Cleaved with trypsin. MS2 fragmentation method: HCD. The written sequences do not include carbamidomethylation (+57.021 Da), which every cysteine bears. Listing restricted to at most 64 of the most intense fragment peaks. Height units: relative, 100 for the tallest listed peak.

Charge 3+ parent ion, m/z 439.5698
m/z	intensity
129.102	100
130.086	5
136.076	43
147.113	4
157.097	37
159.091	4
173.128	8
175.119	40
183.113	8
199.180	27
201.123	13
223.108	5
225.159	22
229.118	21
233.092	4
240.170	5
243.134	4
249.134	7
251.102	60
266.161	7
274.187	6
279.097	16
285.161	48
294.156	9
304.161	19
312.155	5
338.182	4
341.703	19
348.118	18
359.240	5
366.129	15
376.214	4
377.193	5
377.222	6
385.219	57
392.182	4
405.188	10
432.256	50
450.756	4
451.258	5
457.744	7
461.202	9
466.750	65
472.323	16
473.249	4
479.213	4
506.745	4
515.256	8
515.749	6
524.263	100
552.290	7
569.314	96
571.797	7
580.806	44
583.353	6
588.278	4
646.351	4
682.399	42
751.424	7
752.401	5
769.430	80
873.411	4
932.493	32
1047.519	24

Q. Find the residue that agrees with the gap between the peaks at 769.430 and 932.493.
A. Gap of 163.063 observed, consistent with residue mass 163.063 for tyrosine (Y).

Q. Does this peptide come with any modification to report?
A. Yes. Modification list: carbamylation on the N-terminus.

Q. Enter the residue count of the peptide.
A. Residue count: 10.

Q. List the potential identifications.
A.
- [+43.0058]-LLDYSLHKER: 99%

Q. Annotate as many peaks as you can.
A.
a1+: 129.102
immonium Y: 136.076
b1+: 157.097
int(SL-CO): 173.128
y1+: 175.119
int(SL-H2O): 183.113
int(SL): 201.123
int(YS-CO): 223.108
int(LD): 229.118
int(YS-H2O): 233.092
int(YS): 251.102
int(HK): 266.161
int(DY): 279.097
y4++: 285.161
y2+: 304.161
int(SLH): 338.182
y5++: 341.703
int(DYS-H2O): 348.118
int(DYS): 366.129
y6-H2O++: 376.214
y6++: 385.219
int(LDY): 392.182
y3+: 432.256
y7-H2O++: 457.744
y7++: 466.750
int(LDYS): 479.213
y8-H2O++: 515.256
y8-NH3++: 515.749
y8++: 524.263
y4-NH3+: 552.290
y4+: 569.314
b9++: 571.797
y9++: 580.806
y5+: 682.399
y6-H2O+: 751.424
y6-NH3+: 752.401
y6+: 769.430
y7+: 932.493
y8+: 1047.519

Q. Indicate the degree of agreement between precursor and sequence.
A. A theoretical m/z of 439.5701 puts the error at -0.7 ppm.